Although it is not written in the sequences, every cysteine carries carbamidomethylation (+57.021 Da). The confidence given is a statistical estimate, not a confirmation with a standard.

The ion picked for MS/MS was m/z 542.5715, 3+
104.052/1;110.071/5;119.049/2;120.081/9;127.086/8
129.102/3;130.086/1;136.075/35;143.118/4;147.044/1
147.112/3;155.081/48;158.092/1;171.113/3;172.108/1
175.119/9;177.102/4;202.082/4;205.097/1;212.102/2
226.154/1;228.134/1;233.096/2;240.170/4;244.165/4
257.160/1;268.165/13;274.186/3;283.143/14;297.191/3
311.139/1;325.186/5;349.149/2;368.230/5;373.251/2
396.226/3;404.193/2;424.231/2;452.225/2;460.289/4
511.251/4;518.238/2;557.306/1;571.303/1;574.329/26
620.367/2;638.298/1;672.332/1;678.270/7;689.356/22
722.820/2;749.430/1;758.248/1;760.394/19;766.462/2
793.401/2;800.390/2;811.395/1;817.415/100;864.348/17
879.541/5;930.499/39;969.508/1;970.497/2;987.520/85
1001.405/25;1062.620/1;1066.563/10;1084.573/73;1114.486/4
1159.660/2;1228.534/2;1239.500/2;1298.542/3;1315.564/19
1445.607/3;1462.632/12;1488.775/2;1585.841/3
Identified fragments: [(147.112, "y1 +K"), (244.165, "y2 +P"), (404.193, "y3 +C"), (518.238, "y4 +N"), (678.270, "y5 +C"), (864.348, "y6 +W"), (1001.405, "y7 +H"), (1114.486, "y8 +I"), (1228.534, "y9 +N"), (1315.564, "y10 +S"), (1462.632, "y11 +F"), (311.139, "b2 +YF"), (129.102, "y1-H2O"), (130.086, "y1-NH3"), (226.154, "y2-H2O"), (1298.542, "y10-NH3"), (1445.607, "y11-NH3"), (722.820, "y11-H2O 2+"), (283.143, "a2"), (349.149, "int FSN"), (452.225, "int SNIH"), (110.071, "imm(H)"), (120.081, "imm(F)"), (136.075, "imm(Y)")]
Interpretation: YFSNIHWCNCPK (very high, 99%)
Error: +0.7 ppm
Matched intensity: 25%
Backbone bonds with an ion: 11 of 11
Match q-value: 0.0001
Measured neutral mass: 1624.693 Da

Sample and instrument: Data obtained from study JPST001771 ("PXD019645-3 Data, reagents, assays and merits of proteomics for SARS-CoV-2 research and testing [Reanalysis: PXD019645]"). Experimental condition: material: cells. The digestion used trypsin. Analysis was carried out on Orbitrap Fusion Lumos.